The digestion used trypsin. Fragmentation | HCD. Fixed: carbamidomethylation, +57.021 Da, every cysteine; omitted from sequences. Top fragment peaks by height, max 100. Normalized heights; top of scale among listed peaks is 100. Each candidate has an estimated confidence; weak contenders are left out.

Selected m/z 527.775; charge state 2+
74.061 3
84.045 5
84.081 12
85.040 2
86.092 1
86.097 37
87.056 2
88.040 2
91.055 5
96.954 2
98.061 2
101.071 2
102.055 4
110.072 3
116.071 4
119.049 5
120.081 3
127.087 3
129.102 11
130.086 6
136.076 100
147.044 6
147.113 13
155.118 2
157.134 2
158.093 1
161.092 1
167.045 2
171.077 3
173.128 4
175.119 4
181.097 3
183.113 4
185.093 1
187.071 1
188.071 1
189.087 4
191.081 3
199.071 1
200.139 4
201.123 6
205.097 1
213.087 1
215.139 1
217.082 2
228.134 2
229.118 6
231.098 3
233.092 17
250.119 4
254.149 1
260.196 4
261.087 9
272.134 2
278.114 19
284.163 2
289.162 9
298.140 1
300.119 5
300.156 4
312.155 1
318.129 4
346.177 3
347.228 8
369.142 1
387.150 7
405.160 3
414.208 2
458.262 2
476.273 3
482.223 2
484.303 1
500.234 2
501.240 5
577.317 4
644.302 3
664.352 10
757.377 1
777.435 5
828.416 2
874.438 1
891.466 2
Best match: YNISTESIK, probability 0.99
PTMs: none
Elemental formula: C46H75N11O17
Calculated monoisotopic mass: 1053.5342 Da
Matched intensity: 71%
Cleavages seen: 7 of 8
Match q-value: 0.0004
Observed mass: 1053.535 Da
Assigned peaks:
74.061 T immonium
84.045 E-18 immonium
84.081 K-17 immonium
86.097 L/I immonium
87.056 N immonium
102.055 E immonium
129.102 y1-18
130.086 y1-17
136.076 Y immonium
147.113 y1
161.092 internal ST-28
171.077 internal ST-18
173.128 internal IS-28
183.113 internal IS-18
189.087 internal ST
199.071 internal ES-18
200.139 internal NI-28
201.123 internal IS
213.087 internal TE-18
217.082 internal ES
228.134 internal NI
231.098 internal TE
250.119 a2
260.196 y2
261.087 b2-17
278.114 b2
289.162 y5^2+
300.119 internal STE-18
318.129 internal STE
347.228 y3
405.160 internal STES
458.262 y4-18
476.273 y4
577.317 y5
664.352 y6
777.435 y7